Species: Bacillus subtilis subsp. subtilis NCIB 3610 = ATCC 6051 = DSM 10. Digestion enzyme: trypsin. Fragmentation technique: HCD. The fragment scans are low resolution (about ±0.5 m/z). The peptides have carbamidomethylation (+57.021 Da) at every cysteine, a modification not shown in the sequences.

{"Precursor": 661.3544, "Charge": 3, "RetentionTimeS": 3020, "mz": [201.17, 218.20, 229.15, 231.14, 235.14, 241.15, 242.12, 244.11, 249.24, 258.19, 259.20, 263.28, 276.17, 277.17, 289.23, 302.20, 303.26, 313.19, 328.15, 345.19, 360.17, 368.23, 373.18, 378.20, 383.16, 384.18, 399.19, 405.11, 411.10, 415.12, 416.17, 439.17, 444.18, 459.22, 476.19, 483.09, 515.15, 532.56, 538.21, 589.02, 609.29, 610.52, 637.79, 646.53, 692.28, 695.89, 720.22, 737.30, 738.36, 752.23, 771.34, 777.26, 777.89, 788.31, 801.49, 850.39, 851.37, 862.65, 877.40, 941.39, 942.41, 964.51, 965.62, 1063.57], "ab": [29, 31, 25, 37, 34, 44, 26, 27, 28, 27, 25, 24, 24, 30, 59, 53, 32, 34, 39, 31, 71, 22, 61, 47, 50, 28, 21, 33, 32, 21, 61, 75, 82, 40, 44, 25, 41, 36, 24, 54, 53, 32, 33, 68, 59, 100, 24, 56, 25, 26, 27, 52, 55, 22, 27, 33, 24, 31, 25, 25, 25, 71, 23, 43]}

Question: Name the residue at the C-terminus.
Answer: Residue: lysine (K).

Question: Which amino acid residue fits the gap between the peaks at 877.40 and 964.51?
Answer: gap=87.11; residue=serine (S); residue mass=87.03

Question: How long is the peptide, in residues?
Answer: Residues: 18.

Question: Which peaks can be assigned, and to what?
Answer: 695.89 y13 2+, 964.51 y9, 646.53 y12 2+, 692.28 y6, 777.89 y14 2+, 589.02 y11 2+, 1063.57 y10, 231.14 a2, 532.56 y10 2+, 862.65 y16 2+, 877.40 y8, 483.09 y9 2+, 965.62 y9 M+1, 788.31 b7-H2O

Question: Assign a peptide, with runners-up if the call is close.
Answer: EEGLYVDIVSGKPLFTSK
Estimated confidence: secure, 99%